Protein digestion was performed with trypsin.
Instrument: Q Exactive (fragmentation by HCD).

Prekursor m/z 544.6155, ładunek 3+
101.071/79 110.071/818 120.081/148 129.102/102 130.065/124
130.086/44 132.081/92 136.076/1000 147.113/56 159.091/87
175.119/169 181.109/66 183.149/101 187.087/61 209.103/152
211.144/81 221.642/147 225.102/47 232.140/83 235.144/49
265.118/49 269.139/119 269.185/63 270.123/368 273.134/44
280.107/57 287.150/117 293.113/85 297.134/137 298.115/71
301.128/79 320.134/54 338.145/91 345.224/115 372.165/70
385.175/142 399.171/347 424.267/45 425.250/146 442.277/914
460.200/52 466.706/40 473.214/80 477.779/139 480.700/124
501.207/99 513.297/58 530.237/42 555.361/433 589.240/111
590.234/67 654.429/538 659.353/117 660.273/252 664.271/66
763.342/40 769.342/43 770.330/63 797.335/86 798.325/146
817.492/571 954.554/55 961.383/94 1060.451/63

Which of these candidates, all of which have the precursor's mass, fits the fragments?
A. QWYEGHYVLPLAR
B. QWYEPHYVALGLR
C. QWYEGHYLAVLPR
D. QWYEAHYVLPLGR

Candidate D, QWYEAHYVLPLGR.

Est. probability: 99%
Peak identities: 175.12 y1 | 232.14 y2 | 345.22 y3 | 442.28 y4 | 221.64 y4²⁺ | 555.36 y5 | 654.43 y6 | 817.49 y7 | 954.55 y8 | 477.78 y8²⁺ | 513.30 y9²⁺ | 659.35 y11²⁺ | 424.27 y4-H2O | 425.25 y4-NH3 | 297.13 b2-H2O | 298.12 b2-NH3 | 460.20 b3-H2O | 589.24 b4-H2O | 660.27 b5-H2O | 797.34 b6-H2O | 798.33 b6-NH3 | 399.17 b6-H2O²⁺ | 961.38 b7-NH3 | 480.70 b7-H2O²⁺ | 1060.45 b8-NH3 | 530.24 b8-H2O²⁺ | 101.07 a1 | 287.15 a2 | 181.11 int. AH-CO | 183.15 int. LP-CO | 209.10 int. AH | 211.14 int. LP | 265.12 int. YE-CO | 273.13 int. HY-CO | 293.11 int. YE | 301.13 int. HY | 320.13 int. EAH-H2O | 338.15 int. EAH | 372.17 int. AHY | 501.21 int. YEAH | 110.07 imm(H) | 136.08 imm(Y) | 159.09 imm(W)